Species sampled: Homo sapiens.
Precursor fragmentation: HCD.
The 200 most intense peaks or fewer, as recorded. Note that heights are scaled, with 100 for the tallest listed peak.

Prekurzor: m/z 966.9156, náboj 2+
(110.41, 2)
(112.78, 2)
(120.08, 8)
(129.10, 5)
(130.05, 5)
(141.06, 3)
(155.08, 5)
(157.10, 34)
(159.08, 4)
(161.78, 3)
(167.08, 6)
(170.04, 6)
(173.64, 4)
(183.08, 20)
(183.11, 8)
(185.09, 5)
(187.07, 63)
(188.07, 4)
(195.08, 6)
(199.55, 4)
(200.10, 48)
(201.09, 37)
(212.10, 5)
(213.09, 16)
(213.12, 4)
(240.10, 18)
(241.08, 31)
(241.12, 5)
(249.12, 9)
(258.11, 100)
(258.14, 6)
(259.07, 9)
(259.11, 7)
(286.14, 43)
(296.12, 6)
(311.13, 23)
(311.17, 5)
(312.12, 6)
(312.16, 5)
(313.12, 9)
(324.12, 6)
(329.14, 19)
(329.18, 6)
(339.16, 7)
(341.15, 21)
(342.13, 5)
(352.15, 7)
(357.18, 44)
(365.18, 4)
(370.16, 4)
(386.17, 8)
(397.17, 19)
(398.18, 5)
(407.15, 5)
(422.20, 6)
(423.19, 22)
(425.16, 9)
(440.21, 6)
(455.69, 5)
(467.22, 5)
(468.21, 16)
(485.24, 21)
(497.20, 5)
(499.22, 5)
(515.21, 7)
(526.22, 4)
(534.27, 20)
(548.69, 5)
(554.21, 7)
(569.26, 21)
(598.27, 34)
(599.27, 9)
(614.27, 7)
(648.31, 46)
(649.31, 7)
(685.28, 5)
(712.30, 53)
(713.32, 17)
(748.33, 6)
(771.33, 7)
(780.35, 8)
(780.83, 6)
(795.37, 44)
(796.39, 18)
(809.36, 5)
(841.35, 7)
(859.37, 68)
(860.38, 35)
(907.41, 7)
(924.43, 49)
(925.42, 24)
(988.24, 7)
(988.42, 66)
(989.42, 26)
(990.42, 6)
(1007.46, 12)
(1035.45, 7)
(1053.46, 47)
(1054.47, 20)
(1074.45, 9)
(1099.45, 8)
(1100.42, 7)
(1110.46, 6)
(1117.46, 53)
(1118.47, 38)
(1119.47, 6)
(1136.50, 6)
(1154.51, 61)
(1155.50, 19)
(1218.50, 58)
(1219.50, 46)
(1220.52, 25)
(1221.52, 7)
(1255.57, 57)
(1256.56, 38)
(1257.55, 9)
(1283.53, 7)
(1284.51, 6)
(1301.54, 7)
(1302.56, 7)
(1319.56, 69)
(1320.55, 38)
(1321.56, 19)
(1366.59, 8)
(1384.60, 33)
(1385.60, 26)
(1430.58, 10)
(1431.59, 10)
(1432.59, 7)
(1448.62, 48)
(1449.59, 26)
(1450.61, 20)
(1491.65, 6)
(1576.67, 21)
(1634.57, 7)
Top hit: VGEAQETTEEFNREM[Oxidation]F (confident)
Formula: C81H121N21O32S
Calculated mass: 1931.8207 Da
Explained intensity: 61%
Bonds covered: 13 of 15
Taxon: Homo sapiens
Residues whose order the peaks leave open: V1-G2, M15-F16
Assigned peaks: 313.12 -> y2; 598.27 -> y4; 712.30 -> y5; 859.37 -> y6; 988.42 -> y7; 1117.46 -> y8; 1218.50 -> y9; 1319.56 -> y10; 1448.62 -> y11; 1576.67 -> y12; 157.10 -> b2; 286.14 -> b3; 357.18 -> b4; 485.24 -> b5; 614.27 -> b6; 1074.45 -> b10; 1491.65 -> b13; 249.12 -> y2-CH4SO; 534.27 -> y4-CH4SO; 648.31 -> y5-CH4SO; 795.37 -> y6-CH4SO; 841.35 -> y6-H2O; 1053.46 -> y8-CH4SO; 1099.45 -> y8-H2O; 1100.42 -> y8-NH3; 1154.51 -> y9-CH4SO; 1301.54 -> y10-H2O; 1384.60 -> y11-CH4SO; 1430.58 -> y11-H2O; 339.16 -> b4-H2O; 467.22 -> b5-H2O; 468.21 -> b5-NH3; 129.10 -> a2; 329.18 -> a4; 240.10 -> int GEA-H2O; 258.11 -> int GEA; 311.13 -> int EAQ-H2O; 329.14 -> int EAQ; 386.17 -> int GEAQ; 120.08 -> immonium F; 259.11 -> int GEA iso1; 599.27 -> y4 iso1; 649.31 -> y5-CH4SO iso1; 860.38 -> y6 iso1; 989.42 -> y7 iso1; 990.42 -> y7 iso2; 1054.47 -> y8-CH4SO iso1; 1118.47 -> y8 iso1; 1119.47 -> y8 iso2; 1219.50 -> y9 iso1; 1320.55 -> y10 iso1; 1321.56 -> y10 iso2; 1385.60 -> y11-CH4SO iso1; 1431.59 -> y11-H2O iso1; 1432.59 -> y11-H2O iso2